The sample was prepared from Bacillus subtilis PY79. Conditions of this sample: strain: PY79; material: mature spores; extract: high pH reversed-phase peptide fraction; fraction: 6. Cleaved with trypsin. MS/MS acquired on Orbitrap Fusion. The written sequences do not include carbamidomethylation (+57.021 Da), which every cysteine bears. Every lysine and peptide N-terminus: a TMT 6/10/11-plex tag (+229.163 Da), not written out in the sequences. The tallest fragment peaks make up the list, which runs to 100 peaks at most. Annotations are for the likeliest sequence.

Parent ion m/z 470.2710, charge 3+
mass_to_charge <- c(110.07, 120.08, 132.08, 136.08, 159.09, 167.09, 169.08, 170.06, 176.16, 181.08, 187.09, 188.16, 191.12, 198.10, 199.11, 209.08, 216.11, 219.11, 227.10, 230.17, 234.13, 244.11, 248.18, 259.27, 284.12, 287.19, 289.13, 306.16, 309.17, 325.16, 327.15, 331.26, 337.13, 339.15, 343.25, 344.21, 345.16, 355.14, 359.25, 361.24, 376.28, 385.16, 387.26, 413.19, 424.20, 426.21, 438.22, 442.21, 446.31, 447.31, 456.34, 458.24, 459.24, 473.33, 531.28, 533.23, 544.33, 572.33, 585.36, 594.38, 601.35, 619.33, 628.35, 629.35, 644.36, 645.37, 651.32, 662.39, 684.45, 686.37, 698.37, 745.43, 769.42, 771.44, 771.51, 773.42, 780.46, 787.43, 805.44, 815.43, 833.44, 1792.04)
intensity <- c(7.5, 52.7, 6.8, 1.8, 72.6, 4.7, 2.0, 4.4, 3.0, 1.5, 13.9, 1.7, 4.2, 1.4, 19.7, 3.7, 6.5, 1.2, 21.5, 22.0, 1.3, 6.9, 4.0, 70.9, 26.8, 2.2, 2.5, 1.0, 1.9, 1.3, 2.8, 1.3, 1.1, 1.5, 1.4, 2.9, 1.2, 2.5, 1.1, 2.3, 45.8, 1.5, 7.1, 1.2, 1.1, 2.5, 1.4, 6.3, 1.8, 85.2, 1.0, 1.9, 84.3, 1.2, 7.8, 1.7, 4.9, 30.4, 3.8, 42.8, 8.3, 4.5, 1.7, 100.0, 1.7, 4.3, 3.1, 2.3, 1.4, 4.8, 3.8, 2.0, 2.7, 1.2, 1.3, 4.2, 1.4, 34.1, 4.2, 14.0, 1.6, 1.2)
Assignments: 376.28 y1 +K | 447.31 y2 +A | 594.38 y3 +F | 780.46 y4 +W | 287.19 b1 +G | 344.21 b2 +G | 459.24 b3 +D | 572.33 b4 +L | 629.35 b5 +G | 815.43 b6 +W | 359.25 y1-NH3 | 544.33 a4 | 601.35 a5 | 787.43 a6 | 191.12 int FA-CO | 216.11 int GW-CO | 219.11 int FA | 244.11 int GW | 120.08 immonium F | 159.09 immonium W | 230.17 intact tag
Peptide call: GGDLGWFAK - 99%
Intensity explained: 67%; Bond coverage: 8 of 8; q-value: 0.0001; Source protein: Foldase protein PrsA (prsA, P24327); Protein positions: 179-187; Organism: Bacillus subtilis; Order not shown by the fragments: none